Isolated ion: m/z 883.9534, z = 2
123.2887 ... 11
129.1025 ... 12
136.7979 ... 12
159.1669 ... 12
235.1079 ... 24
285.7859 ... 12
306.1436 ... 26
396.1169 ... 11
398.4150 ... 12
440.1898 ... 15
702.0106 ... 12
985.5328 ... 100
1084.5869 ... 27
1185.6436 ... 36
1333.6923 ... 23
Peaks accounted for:
ion	m/z
y8	985.53
y9	1084.59
y10	1185.64
b2	235.11
b3	306.14
y1-H2O	129.10
Assignment: YAAEFTVPVDRIEEK
Est. probability: 90%
Chemical formula: C80H123N19O26 | Monoisotopic mass: 1765.8887 Da | Error: +2.0 ppm | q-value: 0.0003 | Taxon: Aspergillus brasiliensis | Order not fixed by the main ion series: Y1-A2, E4-F5, P8-K15

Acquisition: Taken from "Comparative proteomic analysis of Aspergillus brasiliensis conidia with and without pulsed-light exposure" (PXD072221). Source organism: Aspergillus brasiliensis CBS 101740. Sample conditions: strain: CBS 101740; material: conidia; treatment: pulsed light; dose: 1.24 J/cm2. Digestion of the proteins employed trypsin. The instrument was Q Exactive HF.